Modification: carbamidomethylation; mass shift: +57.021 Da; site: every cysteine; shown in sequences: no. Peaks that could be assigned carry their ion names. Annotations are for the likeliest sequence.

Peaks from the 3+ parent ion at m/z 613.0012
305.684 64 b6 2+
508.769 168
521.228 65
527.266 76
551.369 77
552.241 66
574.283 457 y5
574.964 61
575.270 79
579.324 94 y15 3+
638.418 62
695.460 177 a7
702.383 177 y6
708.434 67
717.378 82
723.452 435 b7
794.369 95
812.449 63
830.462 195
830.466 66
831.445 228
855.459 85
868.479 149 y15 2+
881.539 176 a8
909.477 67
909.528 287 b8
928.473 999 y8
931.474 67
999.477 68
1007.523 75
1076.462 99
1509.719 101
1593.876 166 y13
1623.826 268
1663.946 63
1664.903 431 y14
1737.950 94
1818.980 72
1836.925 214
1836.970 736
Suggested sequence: TAALRPLWPEKPQSDK
Match confidence: near certain
Mods: none; Elemental formula: C83H133N23O24; Calculated monoisotopic mass: 1835.9894 Da; Share of listed intensity explained: 51%; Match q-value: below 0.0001; Precursor neutral mass: 1835.982 Da; Residues whose order the peaks leave open: L4-P6, P9-E10, P12-K16

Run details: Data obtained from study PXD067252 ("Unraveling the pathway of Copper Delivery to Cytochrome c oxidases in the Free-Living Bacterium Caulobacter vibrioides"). Organism of origin: Caulobacter vibrioides NA1000. Sample conditions: strain: NA1000; material: whole cells. Cleaved with trypsin. Run on timsTOF Pro.